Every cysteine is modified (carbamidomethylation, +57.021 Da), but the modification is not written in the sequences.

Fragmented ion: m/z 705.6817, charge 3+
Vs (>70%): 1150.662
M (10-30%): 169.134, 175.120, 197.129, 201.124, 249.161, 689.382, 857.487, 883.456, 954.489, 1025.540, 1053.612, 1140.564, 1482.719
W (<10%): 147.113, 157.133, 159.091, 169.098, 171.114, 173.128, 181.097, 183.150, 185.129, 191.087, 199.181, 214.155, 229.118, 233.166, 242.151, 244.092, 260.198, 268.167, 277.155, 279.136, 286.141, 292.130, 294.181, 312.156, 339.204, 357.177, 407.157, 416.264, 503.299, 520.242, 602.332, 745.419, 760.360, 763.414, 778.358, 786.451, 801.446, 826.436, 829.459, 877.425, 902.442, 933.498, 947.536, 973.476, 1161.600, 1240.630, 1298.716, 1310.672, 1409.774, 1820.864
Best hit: IYQDIGDGLDAAGHWGWLK
Estimated probability: 0.99
Modified residues: none | Molecular formula: C98H139N25O28 | Monoisotopic mass: 2114.0221 Da | Precursor error: +0.5 ppm | Matched intensity: 34% | Bond coverage: 13 of 18 | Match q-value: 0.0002 | Source protein: phospholipase C (plcN1, A0ABY3YUT3) | Protein positions: 227-245 | Taxon: Streptomyces rimosus | Neutral mass: 2114.023 Da
Peak identities: y1+ at 147.113; y2+ at 260.198; y4+ at 503.299; y5+ at 689.382; y6+ at 826.436; y7+ at 883.456; y8+ at 954.489; y9+ at 1025.540; y10+ at 1140.564; y12+ at 1310.672; y14+ at 1482.719; b2+ at 277.155; b4+ at 520.242; y17-H2O+ at 1820.864; a2+ at 249.161; DIG internal at 286.141; QDI internal at 357.177; YQD internal at 407.157; W immonium at 159.091

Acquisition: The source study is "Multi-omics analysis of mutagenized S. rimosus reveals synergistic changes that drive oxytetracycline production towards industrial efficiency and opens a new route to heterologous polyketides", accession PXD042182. Origin (species): Streptomyces rimosus subsp. rimosus. The sample: material: cells. Enzyme: trypsin. Mass spectrometer used: Q Exactive HF. Note that fragments of known charge are reported as if singly charged.